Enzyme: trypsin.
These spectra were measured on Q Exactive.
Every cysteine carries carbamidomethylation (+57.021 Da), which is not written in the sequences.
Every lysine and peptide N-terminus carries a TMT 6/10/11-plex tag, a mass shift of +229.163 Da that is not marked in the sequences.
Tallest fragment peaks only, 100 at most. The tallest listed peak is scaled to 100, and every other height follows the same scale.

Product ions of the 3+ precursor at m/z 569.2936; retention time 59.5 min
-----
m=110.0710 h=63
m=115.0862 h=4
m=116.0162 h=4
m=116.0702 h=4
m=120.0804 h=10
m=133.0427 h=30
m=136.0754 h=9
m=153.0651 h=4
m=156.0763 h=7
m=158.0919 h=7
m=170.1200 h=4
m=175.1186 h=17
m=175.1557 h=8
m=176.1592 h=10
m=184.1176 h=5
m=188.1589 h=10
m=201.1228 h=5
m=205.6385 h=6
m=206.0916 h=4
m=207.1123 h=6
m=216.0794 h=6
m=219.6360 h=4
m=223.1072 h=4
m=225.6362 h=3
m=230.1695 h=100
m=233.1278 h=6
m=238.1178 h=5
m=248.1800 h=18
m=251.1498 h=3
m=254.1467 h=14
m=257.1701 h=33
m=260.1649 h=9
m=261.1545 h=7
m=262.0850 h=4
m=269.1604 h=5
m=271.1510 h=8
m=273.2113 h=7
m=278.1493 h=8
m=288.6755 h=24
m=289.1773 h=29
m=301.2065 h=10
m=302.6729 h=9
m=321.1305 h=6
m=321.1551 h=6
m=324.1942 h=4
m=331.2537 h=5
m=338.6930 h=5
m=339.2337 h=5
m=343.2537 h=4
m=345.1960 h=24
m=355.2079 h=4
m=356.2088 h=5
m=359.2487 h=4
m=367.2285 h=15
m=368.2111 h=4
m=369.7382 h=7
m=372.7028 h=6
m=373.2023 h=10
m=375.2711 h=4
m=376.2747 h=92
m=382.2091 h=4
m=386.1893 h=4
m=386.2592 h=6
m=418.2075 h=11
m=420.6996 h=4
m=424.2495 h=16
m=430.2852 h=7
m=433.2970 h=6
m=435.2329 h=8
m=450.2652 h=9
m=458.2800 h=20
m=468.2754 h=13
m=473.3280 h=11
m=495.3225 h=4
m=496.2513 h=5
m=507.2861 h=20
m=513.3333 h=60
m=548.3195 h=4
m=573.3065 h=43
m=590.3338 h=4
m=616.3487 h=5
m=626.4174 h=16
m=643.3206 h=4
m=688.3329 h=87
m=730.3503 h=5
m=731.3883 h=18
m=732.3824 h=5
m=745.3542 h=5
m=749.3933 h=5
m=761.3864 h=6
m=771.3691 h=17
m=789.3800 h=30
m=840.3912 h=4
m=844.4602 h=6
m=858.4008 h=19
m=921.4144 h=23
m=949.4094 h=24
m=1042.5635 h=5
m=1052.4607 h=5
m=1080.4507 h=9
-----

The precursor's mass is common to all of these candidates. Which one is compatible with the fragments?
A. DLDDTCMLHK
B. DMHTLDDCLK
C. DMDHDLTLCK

DLDDTCMLHK, choice A. How many b and y ions does each candidate match? 11 for A, 2 for B and 2 for C.

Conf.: 99%
Assignments: imm H 110.0710, imm C(cam) 133.0427, intact tag 230.1695, int LH 251.1498, y2 2+ 257.1701, int TC 262.0850, b1 345.1960, y1-NH3 359.2487, y1 376.2747, a2 430.2852, b2 458.2800, y2-H2O 495.3225, y2 513.3333, b3 573.3065, y3 626.4174, b4 688.3329, a5 761.3864, b5-H2O 771.3691, b5 789.3800, a6 921.4144, b6 949.4094, a7 1052.4607, b7 1080.4507